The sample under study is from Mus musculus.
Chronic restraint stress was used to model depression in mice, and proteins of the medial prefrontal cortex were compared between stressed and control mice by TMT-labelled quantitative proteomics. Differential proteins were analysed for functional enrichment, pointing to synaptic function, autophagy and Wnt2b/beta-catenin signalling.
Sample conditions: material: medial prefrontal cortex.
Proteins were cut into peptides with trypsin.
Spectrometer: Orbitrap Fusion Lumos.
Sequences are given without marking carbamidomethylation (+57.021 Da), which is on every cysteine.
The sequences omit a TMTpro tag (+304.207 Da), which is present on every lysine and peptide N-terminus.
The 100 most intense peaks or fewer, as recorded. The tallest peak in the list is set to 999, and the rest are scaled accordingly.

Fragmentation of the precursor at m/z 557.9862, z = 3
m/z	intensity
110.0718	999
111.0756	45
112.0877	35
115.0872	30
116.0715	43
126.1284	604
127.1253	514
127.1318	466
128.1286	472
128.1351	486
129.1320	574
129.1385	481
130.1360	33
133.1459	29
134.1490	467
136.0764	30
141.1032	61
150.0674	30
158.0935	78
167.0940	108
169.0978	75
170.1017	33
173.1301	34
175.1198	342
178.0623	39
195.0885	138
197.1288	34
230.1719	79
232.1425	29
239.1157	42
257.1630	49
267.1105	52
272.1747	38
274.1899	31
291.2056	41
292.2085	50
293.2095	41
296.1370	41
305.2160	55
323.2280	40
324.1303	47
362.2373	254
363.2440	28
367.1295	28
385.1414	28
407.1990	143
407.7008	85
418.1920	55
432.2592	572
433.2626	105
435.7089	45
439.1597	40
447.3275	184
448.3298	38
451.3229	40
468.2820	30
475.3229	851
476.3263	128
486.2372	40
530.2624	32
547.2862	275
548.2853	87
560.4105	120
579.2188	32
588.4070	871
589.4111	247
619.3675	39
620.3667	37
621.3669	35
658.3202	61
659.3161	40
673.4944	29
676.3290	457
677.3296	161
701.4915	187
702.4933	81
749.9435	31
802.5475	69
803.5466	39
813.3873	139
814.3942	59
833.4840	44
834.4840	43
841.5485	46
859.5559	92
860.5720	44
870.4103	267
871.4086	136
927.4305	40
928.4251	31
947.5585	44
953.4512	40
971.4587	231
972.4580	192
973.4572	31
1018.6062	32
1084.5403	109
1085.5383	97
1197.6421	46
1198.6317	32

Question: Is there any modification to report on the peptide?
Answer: None to report.

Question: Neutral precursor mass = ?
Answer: Take the m/z, subtract 1.00728, multiply what remains by 3, and you get 1670.937 Da.

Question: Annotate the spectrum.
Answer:
175.12	y1
274.19	y2
432.26	y4
547.29	y5
676.33	y6
813.39	y7
407.20	y7++
870.41	y8
435.71	y8++
971.46	y9
486.24	y9++
1084.54	y10
362.24	b1
475.32	b2
588.41	b3
701.49	b4
802.55	b5
859.56	b6
158.09	y1-NH3
257.16	y2-NH3
530.26	y5-NH3
658.32	y6-H2O
953.45	y9-H2O
841.55	b6-H2O
447.33	a2
560.41	a3
673.49	a4
167.09	internal-GH-CO
195.09	internal-GH
239.12	internal-HE-CO
267.11	internal-HE
296.14	internal-TGH
324.13	internal-GHE
439.16	internal-GHED
110.07	immonium H
112.09	immonium R-NH3
305.22	intact tag
126.13	reporter
127.13	reporter
127.13	reporter
128.13	reporter
128.14	reporter
129.13	reporter
129.14	reporter
130.14	reporter
133.15	reporter
134.15	reporter
111.08	immonium H isotope
363.24	b1 isotope
407.70	y7++ isotope
433.26	y4 isotope
448.33	a2 isotope
476.33	b2 isotope
548.29	y5 isotope
589.41	b3 isotope
677.33	y6 isotope
702.49	b4 isotope
803.55	b5 isotope
814.39	y7 isotope
871.41	y8 isotope
972.46	y9 isotope
973.46	y9 2nd isotope
1085.54	y10 isotope

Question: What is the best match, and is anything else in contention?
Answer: GLLLTGHEDGTVR
Confidence: 99%

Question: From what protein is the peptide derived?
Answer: Lethal(2) giant larvae protein homolog 1 (Llgl1, Q80Y17), residues 445 to 457.

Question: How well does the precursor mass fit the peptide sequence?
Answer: That is an error of +5.5 ppm, since the calculated m/z is 557.9832.

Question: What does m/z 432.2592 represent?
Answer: m/z 432.2592 corresponds to y4, i.e. the last 4 residues (GTVR), charge 1+.